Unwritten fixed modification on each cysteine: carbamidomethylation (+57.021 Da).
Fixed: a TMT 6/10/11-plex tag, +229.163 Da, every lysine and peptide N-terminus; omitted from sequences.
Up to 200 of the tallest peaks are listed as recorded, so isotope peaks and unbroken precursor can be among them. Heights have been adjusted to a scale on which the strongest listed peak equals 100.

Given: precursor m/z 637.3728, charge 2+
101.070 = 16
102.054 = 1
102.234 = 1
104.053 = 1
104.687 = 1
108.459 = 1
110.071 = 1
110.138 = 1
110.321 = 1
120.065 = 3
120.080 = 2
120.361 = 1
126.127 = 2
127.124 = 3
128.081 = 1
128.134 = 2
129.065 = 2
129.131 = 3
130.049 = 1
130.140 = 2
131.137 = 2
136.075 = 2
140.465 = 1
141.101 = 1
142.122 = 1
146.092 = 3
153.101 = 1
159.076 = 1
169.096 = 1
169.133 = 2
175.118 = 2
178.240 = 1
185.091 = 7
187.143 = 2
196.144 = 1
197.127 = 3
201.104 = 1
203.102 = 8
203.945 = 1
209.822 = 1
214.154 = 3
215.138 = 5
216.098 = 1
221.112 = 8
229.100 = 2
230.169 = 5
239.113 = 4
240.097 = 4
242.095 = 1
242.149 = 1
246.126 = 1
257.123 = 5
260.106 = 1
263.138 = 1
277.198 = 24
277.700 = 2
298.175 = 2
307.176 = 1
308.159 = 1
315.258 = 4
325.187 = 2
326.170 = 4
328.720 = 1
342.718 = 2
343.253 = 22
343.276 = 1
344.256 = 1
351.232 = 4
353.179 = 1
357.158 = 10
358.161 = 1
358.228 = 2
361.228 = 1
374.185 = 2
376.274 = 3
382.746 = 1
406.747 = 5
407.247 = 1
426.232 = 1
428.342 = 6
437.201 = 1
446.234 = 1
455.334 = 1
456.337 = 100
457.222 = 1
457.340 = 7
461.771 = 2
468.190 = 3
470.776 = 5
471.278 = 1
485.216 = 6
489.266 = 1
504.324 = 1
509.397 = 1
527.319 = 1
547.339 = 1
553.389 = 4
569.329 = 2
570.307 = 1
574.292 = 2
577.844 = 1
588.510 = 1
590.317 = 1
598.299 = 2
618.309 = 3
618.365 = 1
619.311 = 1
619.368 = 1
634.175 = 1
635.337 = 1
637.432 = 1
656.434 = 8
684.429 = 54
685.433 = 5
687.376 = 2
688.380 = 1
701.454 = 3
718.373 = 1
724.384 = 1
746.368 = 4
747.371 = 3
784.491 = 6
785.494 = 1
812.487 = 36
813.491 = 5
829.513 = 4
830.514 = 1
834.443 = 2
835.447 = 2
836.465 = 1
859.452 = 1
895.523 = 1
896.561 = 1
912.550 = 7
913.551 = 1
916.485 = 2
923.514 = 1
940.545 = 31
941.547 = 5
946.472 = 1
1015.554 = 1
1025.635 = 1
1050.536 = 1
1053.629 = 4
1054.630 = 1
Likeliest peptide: LIPMQQITT
P(correct): 99%
Intensity explained: 71%
Cleavages seen: 8 of 8
Protein: Succinyl-CoA:3-ketoacid-coenzyme A transferase (OXCT1, A0ABI7Z214)
Protein positions: 512-520
Peak labels: 456.34 (b2), 684.43 (b4), 812.49 (b5), 940.55 (b6), 343.25 (b1), 101.07 (imm. Q), 357.16 (int(PMQ)), 203.10 (y2-H2O), 221.11 (y2), 656.43 (a4), 912.55 (a6), 457.34 (b2 M+1), 428.34 (a2), 485.22 (int(PMQQ)), 784.49 (a5), 215.14 (int(IT)), 941.55 (b6 M+1), 813.49 (b5 M+1), 257.12 (int(QQ)), 685.43 (b4 M+1), 230.17 (tag ion), 1053.63 (b7), 315.26 (a1), 553.39 (b3), 120.07 (y1), 127.12 (tag reporter), 214.15 (int(QI-CO)), 129.13 (tag reporter), 197.13 (int(IT-H2O)), 131.14 (tag reporter), 229.10 (int(PM)), 128.13 (tag reporter), 130.14 (tag reporter), 598.30 (int(PMQQI)), 126.13 (tag reporter), 187.14 (int(IT-CO)), 344.26 (b1 M+1), 1025.64 (a7), 923.51 (b6-NH3), 913.55 (a6 M+1), 201.10 (int(PM-CO)), 102.05 (y1-H2O), 1054.63 (b7 M+1), 242.15 (int(QI)), 260.11 (int(MQ)), 358.16 (int(PMQ) M+1), 590.32 (y5), 785.49 (a5 M+1), 104.05 (imm. M)
Another precursor seems to contribute: QMEQISQFLQAAER (3+, m/z 636.67): 175.12 (y1), 446.23 (y4), 489.27 (b2), 574.29 (y5), 618.31 (b3), 687.38 (y6), 746.37 (b4), 834.44 (y7), 859.45 (b5)

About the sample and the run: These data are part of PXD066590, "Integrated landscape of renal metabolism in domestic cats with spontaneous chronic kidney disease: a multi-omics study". Sample species: Felis catus. Tissue bead-beaten in RIPA, spiked with beta-lactoglobulin, reduced, alkylated, acetone precipitated, trypsin/Lys-C digested, TMT 6-plex labelled, pooled, RP and SCX cleaned; nanoLC-MS/MS on Orbitrap Fusion Lumos, three injections per TMT set. The protein sample was treated with trypsin for digestion. Spectra were acquired on Orbitrap Fusion Lumos.